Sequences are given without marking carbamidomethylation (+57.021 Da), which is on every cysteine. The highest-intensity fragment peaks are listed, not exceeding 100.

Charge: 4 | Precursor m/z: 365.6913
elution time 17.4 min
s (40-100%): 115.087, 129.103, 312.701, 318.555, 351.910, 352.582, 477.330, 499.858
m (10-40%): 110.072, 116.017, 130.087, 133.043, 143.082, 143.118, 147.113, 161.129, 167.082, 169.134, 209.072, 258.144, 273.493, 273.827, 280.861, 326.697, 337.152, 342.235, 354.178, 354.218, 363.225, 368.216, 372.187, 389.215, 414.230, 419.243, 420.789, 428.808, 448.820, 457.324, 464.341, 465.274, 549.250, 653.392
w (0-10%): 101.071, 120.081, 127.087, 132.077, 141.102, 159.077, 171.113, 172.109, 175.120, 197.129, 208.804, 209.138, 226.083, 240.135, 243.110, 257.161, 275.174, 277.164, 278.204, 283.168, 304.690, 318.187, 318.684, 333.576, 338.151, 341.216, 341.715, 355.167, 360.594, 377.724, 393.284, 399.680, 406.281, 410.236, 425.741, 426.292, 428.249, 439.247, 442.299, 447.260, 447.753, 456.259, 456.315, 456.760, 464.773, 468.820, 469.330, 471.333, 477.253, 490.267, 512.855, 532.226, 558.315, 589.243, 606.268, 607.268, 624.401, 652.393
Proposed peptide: GKRNPVTTGCNQK
P(correct): 90%
Mods: only the fixed ones
Calculated monoisotopic mass: 1458.7361 Da
Intensity explained: 21%
Cleavages seen: 8 of 12
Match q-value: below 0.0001
Precursor neutral mass: 1458.736 Da
Residues the ladder does not order: G1-N4
Labelled peaks: 101.071 [imm Q]; 129.103 [y1-18]; 130.087 [y1-17]; 133.043 [imm C(cam)]; 147.113 [y1]; 257.161 [y2-18]; 258.144 [y2-17]; 275.174 [y2]; 277.164 [b5^2]; 318.187 [b6-17^2]; 326.697 [b6^2]; 368.216 [b7-18^2]; 372.187 [y3-17]; 389.215 [y3]; 439.247 [b4-17]; 447.260 [b9-18^2]; 456.259 [b4]; 532.226 [y4-17]; 549.250 [y4]; 589.243 [y5-17]; 606.268 [y5]; 652.393 [b6]

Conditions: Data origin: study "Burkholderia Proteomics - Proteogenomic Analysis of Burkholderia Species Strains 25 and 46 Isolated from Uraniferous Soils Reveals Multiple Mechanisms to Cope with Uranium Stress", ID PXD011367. The sample under study is from Burkholderia sp. H5.7(2011). The sample: strain: SRS-46; genome: SAMN08567954; material: cells; treatment: uranyl nitrate; dose: 1000 µM uranium; time: 1 day; medium: 4 M medium with 0.04% yeast extract. The sample was digested using trypsin. Source instrument: Q Exactive.